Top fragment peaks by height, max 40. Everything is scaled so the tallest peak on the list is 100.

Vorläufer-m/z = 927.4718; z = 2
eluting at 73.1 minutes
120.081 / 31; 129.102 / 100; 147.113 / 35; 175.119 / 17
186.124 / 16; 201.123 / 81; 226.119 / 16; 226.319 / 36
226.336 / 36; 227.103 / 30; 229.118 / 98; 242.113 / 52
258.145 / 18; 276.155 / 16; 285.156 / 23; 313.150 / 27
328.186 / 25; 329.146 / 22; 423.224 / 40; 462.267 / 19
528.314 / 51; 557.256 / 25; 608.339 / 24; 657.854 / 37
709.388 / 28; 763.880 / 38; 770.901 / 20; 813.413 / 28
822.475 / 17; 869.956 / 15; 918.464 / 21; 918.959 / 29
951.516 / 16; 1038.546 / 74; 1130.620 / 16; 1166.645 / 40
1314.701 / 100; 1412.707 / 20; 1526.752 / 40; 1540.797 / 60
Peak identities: 147.11 = y1, 276.16 = y2, 423.22 = y3, 608.34 = y5, 709.39 = y6, 822.48 = y7, 951.52 = y8, 1038.55 = y9, 1166.65 = y10, 1412.71 = y12, 1526.75 = y13, 763.88 = y13++, 813.41 = y14++, 869.96 = y15++, 229.12 = b2, 328.19 = b3, 557.26 = b5, 129.10 = y1-H2O, 258.15 = y2-H2O, 201.12 = a2, 918.46 = precursor-H2O++, 918.96 = precursor-NH3++, 186.12 = internal GK, 329.15 = internal VND, 120.08 = imm F
Peptide candidates: {"DLVNDMKSELTGKFEK": "99%"}
Modifications: none; Elemental formula: C80H132N20O28S; Calculated mass: 1852.9241 Da; Explained intensity: 63%; Protein: Annexin A5 (Anxa5, P14668); Neutral mass: 1852.929 Da; Order taken from the database: G12-K13

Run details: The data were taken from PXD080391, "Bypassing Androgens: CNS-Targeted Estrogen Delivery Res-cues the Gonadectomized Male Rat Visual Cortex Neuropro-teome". Derived from Rattus norvegicus. The sample: strain: Brown Norway; material: visual cortex; treatment: orchiectomy. Digestion enzyme: trypsin. The instrument in this experiment was Orbitrap Exploris 480.